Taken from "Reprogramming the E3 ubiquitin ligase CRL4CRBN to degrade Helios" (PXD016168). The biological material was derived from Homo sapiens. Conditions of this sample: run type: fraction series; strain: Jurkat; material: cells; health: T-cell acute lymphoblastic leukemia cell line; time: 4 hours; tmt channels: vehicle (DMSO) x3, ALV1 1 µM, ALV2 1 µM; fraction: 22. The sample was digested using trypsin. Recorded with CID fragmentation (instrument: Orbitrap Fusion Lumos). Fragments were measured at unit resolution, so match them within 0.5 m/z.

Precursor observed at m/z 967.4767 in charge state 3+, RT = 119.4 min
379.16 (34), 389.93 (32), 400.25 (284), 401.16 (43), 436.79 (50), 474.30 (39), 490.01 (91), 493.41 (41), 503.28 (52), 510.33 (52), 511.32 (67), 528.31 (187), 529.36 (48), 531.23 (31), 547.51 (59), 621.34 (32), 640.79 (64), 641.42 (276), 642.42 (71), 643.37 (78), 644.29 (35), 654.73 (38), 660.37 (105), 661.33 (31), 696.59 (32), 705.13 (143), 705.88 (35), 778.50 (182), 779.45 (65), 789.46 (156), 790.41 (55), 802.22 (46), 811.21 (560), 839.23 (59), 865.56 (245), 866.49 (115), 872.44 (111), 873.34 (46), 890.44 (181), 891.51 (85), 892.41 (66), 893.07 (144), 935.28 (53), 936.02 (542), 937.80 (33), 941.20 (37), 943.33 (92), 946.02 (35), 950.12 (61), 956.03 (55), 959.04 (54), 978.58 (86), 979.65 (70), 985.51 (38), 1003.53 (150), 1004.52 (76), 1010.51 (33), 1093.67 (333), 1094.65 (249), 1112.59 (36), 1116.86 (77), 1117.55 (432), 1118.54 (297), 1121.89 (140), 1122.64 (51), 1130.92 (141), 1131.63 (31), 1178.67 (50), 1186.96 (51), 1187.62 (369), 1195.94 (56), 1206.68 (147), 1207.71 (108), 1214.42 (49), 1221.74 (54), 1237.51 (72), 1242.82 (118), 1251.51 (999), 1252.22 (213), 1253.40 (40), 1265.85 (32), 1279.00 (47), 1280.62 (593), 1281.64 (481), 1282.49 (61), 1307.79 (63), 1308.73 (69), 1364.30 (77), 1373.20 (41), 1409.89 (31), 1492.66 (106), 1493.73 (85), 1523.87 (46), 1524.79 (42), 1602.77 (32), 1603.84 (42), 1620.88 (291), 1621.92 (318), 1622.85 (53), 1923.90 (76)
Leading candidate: [TMT6plex]-DEGEETLNYPDTTIDLSHLQPQR
Estimated confidence: 0.99
Elemental formula: C121[13C]4H195N32[15N]O46 | Theoretical neutral mass: 2899.4039 Da | Error: +1.5 ppm | Explained intensity: 69%
Ions assigned: {"389.93": "y6^2", "400.25": "y3", "401.16": "y3 M+1", "474.30": "b2", "490.01": "y8^2", "503.28": "a3", "510.33": "y4-18", "511.32": "y4-17", "528.31": "y4", "529.36": "y4 M+1", "531.23": "b3", "547.51": "y9^2", "641.42": "y5", "660.37": "b4", "661.33": "b4 M+1", "705.13": "y12^2", "778.50": "y6", "779.45": "y6 M+1", "789.46": "b5", "790.41": "b5 M+1", "811.21": "y14^2", "865.56": "y7", "866.49": "y7 M+1", "872.44": "b6-18", "873.34": "b6-18 M+1", "890.44": "b6", "891.51": "b6 M+1", "978.58": "y8", "985.51": "b7-18", "1003.53": "b7", "1004.52": "b7 M+1", "1093.67": "y9", "1094.65": "y9 M+1", "1117.55": "b8", "1118.54": "b8 M+1", "1130.92": "b18^2", "1206.68": "y10", "1207.71": "y10 M+1", "1251.51": "b20^2", "1280.62": "b9", "1281.64": "b9 M+1", "1307.79": "y11", "1492.66": "b11", "1493.73": "b11 M+1", "1523.87": "y13", "1524.79": "y13 M+1", "1603.84": "y14-17", "1620.88": "y14", "1621.92": "y14 M+1"}